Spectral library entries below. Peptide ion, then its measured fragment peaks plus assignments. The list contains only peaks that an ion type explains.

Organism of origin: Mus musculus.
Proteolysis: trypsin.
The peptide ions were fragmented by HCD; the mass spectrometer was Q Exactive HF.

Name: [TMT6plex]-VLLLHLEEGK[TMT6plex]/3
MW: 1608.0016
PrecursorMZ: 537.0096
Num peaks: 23
215.139 5 LE-CO internal
223.156 11 LH-CO internal
230.170 32 whole tag
243.134 2 LE internal
251.150 10 LH internal
301.243 9 a1
329.238 26 b1
376.275 7 y1
403.279 4 b5(2+)
414.327 3 a2
433.297 25 y2
442.323 65 b2
527.412 9 a3
544.329 4 y3-H2O
555.407 100 b3
562.340 24 y3
640.496 6 a4
668.491 69 b4
673.373 8 y4-H2O
691.383 29 y4
804.468 16 y5
805.550 2 b5
941.524 2 y6
Assignment confidence: 99%

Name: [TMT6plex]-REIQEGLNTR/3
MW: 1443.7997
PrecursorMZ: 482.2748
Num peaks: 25
143.118 22 GL-CO internal
158.093 40 y1-NH3
171.113 12 GL internal
175.119 92 y1
193.639 20 b1(2+)
216.098 16 NT internal
230.170 71 whole tag
258.161 22 b2(2+)
259.140 18 y2-NH3
276.167 15 y2
373.183 28 y3-NH3
390.209 35 y3
443.254 19 b5(2+)
471.764 30 b6(2+)
498.287 100 b2-NH3
503.294 17 y4
560.315 69 y5
585.327 17 b8(2+)
611.372 39 b3-NH3
628.398 23 b3
671.346 13 y6-H2O
689.358 32 y6
800.389 29 y7-NH3
817.416 19 y7
942.521 13 b6
Assignment confidence: 99%

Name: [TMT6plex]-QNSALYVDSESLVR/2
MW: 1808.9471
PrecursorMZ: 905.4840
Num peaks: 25
136.076 37 immonium Y
158.092 7 y1-NH3
175.119 60 y1
201.124 5 SL internal
217.082 7 SE internal
230.171 100 whole tag
257.161 6 y2-NH3
273.120 5 NSA internal
286.103 8 SES-H2O internal
304.114 6 SES internal
330.234 27 a1
358.228 39 b1
472.272 14 b2
474.304 37 y4
531.312 5 a3
559.305 23 b3
602.345 6 a4
630.341 33 b4
672.368 5 y6-H2O
690.379 70 y6
743.426 45 b5
1067.536 7 y9
1120.584 19 b8
1180.620 6 y10
1338.687 5 y12
Assignment confidence: 99%